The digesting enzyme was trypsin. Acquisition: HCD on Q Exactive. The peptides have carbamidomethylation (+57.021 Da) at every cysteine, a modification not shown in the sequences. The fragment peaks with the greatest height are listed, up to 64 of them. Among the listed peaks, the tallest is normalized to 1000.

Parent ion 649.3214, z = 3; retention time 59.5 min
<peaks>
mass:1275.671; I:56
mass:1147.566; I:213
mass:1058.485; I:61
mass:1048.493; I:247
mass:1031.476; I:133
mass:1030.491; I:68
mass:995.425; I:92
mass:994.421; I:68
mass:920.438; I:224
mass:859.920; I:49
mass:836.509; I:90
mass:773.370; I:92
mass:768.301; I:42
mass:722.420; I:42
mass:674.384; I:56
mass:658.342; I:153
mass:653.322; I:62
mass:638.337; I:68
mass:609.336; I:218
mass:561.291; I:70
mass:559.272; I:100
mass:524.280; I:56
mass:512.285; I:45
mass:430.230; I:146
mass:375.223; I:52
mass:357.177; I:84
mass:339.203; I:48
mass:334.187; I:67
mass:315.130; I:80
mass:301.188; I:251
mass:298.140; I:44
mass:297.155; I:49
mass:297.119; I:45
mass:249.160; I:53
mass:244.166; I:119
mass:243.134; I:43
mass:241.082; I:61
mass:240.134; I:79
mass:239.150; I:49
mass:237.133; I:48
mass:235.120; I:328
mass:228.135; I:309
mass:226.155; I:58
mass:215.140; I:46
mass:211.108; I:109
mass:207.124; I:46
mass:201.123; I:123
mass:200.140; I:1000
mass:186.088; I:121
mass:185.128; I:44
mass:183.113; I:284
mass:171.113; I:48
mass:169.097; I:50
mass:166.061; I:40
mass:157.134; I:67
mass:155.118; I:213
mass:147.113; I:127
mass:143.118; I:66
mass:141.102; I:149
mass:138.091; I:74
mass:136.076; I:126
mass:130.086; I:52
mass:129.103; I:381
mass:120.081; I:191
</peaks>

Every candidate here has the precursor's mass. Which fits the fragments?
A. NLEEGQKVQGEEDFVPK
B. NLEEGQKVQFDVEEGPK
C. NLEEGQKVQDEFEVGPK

NLEEGQKVQFDVEEGPK, choice B.

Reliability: 99%
Assigned peaks: F immonium (120.081) | y1-H2O (129.103) | y1-NH3 (130.086) | y1 (147.113) | internal-GQ (186.088) | a2 (200.140) | b2-NH3 (211.108) | internal-LE-CO (215.140) | y2-H2O (226.155) | b2 (228.135) | internal-LE (243.134) | y2 (244.166) | internal-EGQ-H2O (297.119) | y3 (301.188) | internal-EGQ (315.130) | b3 (357.177) | y4 (430.230) | y5 (559.272) | y11(2+) (638.337) | y6 (658.342) | y7 (773.370) | y15(2+) (859.920) | y8 (920.438) | y9-H2O (1030.491) | y9-NH3 (1031.476) | y9 (1048.493) | y10 (1147.566) | y11 (1275.671)